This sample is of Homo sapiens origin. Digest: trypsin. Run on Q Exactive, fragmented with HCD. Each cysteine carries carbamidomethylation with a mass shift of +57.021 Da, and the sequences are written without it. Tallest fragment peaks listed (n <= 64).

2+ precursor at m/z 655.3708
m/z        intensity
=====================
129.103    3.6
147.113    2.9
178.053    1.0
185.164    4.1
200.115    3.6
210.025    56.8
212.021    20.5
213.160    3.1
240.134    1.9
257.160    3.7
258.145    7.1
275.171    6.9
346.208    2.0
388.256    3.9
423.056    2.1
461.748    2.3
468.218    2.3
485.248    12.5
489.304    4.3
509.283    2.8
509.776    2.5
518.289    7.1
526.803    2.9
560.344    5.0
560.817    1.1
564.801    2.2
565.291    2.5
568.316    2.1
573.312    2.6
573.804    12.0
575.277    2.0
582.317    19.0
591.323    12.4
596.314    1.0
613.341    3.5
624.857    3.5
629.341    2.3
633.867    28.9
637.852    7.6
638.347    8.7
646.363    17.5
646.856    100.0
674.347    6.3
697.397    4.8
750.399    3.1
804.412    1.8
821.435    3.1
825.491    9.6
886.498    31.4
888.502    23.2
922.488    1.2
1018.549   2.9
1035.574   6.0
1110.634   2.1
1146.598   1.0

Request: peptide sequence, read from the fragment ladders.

Neutral mass 1308.727 Da (precursor m/z 655.3708, 2+).

y ladder, read from the C-terminal end, beginning with water plus a proton (19.018):
y1 147.113: +128.095 = K
y2 275.171: +128.058 = Q
y3 388.256: +113.085 = L/I
y4 489.304: +101.048 = T
y5 560.344: +71.040 = A
y6 697.397: +137.053 = H
y7 825.491: +128.094 = K
y? 1110.634: +285.143 = a gap consistent with E + R, or V + W
Subtract the last y ion from the whole peptide (MH+): 199.10 = a gap consistent with A + Q

The b ions, taken from the N-terminus, build up from a proton (1.007):
b? 200.115: +199.108 = a gap consistent with A + Q
b? 485.248: +285.133 = a gap consistent with E + R, or V + W
b? 613.341: +128.093 = K
b? 750.399: +137.058 = H
b? 821.435: +71.036 = A
b? 922.488: +101.053 = T
b? 1035.574: +113.086 = L/I
Beyond the last b ion, up to the whole peptide (MH+, less water): 256.15 = a gap consistent with K + Q

Partial sequence: [gap 199.108][gap 285.133]KHATLQK. Leu and Ile weigh the same, so both are written L.

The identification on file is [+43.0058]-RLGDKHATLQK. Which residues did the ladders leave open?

[+43.0058]-R weighs 199.107, for the gap of 199.108.
LGD weighs 285.132, for the gap of 285.133.
Whole peptide: calculated 1308.726 Da, measured 1308.727.

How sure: strong, 90%
Explained peaks:
mz,ion
646.856,parent-NH3++
582.317,b10++
646.363,parent-H2O++
485.248,b4+
573.804,b10-NH3++
825.491,y7+
518.289,b9++
258.145,y2-NH3+
275.171,y2+
1035.574,b9+
560.344,y5+
697.397,y6+
489.304,y4+
388.256,y3+
257.160,y2-H2O+
200.115,b1+
129.103,y1-H2O+
613.341,b5+
750.399,b6+
821.435,b7+
1018.549,b9-NH3+
147.113,y1+
509.283,b9-H2O++
573.312,b10-H2O++
509.776,b9-NH3++
468.218,b4-NH3+
461.748,b8++
1110.634,y10+
804.412,b7-NH3+
922.488,b8+
596.314,b5-NH3+
1146.598,b10-NH3+